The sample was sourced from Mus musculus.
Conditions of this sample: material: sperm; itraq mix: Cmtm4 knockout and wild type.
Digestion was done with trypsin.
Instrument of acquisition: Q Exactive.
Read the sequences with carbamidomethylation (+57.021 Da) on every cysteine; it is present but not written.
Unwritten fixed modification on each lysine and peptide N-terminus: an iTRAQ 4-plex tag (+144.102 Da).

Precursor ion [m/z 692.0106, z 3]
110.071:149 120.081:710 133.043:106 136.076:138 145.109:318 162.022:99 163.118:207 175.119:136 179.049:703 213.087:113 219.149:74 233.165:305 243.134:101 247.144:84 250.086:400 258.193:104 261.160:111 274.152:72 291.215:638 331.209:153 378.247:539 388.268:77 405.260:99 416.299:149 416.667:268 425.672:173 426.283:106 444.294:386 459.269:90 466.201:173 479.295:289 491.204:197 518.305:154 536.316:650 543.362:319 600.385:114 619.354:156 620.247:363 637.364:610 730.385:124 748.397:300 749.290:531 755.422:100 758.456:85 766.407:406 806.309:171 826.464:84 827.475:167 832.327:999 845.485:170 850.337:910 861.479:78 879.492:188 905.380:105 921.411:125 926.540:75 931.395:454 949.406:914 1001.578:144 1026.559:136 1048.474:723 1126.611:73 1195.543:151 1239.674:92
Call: EGCEETVVFIETGTSK
Est. probability: 0.99
Alternatives: none
PTMs: only the fixed ones
Calculated monoisotopic mass: 2073.0180 Da
Precursor mass error: -3.9 ppm
Matched intensity: 67%
Source protein: Ly6/PLAUR domain-containing protein 4 (Lypd4, Q8BVP6)
Organism: Mus musculus
Matched peaks: b6-H2O at 832.327; b7 at 949.406; b6 at 850.337; b8 at 1048.474; immonium F at 120.081; y4 at 536.316; y1 at 291.215; y5 at 637.364; y2 at 378.247; b5 at 749.290; b7-H2O at 931.395; y6 at 766.407; b4 at 620.247; whole tag at 145.109; internal FI-CO at 233.165; y6-H2O at 748.397; y3 at 479.295; b3 at 491.204; y7 at 879.492; y5-H2O at 619.354; y4-H2O at 518.305; b9 at 1195.543; y8 at 1026.559; a7 at 921.411; internal FI at 261.160; immonium C(cam) at 133.043; internal IE at 243.134; internal VF at 247.144; y7-H2O at 861.479; internal VF-CO at 219.149; b1 at 274.152